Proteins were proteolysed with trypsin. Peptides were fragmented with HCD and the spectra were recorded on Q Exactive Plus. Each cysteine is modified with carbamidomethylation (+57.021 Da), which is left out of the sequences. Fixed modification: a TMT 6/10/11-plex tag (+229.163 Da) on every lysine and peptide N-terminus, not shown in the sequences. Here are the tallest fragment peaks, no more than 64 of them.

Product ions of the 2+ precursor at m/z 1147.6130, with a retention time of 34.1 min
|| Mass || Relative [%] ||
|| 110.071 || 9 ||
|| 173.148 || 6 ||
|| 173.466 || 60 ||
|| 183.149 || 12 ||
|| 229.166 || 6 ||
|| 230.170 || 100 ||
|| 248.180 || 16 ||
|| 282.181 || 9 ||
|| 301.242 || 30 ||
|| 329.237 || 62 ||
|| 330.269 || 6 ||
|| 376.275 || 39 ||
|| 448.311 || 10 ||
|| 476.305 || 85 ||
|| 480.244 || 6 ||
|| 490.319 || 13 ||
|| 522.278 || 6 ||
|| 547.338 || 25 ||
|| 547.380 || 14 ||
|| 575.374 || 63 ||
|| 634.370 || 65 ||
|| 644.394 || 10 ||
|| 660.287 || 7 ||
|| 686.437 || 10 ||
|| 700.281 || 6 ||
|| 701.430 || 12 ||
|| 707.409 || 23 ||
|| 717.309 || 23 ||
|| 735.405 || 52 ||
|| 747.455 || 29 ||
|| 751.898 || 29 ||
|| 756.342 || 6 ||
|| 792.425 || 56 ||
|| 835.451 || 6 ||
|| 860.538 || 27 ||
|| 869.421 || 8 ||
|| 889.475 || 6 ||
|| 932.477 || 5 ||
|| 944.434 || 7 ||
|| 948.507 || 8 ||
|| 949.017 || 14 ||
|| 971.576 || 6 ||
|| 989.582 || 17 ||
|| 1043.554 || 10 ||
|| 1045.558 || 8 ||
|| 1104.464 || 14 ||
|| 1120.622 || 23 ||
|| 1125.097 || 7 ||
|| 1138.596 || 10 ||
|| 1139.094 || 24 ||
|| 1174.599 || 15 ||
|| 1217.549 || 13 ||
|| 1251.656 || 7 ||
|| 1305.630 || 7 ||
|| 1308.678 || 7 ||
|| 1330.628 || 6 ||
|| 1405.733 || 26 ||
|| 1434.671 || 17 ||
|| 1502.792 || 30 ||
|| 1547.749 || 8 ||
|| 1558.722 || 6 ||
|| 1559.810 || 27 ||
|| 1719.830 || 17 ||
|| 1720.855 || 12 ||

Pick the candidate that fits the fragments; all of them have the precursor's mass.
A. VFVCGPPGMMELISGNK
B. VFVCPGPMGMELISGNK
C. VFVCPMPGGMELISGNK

A: VFVCGPPGMMELISGNK.

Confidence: fairly high
Matched peaks: 230.170 cleaved tag | 301.242 a1 | 329.237 b1 | 376.275 y1 | 448.311 a2 | 476.305 b2 | 490.319 y2 | 547.338 y3 | 547.380 a3 | 575.374 b3 | 634.370 y4 | 707.409 a4 | 735.405 b4 | 747.455 y5 | 751.898 y12++ | 792.425 b5 | 860.538 y6 | 889.475 b6 | 971.576 y7-H2O | 989.582 y7 | 1043.554 b8 | 1120.622 y8 | 1138.596 prec-H2O++ | 1139.094 prec-NH3++ | 1174.599 b9 | 1251.656 y9 | 1305.630 b10 | 1308.678 y10 | 1405.733 y11 | 1434.671 b11 | 1502.792 y12 | 1547.749 b12 | 1559.810 y13 | 1719.830 y14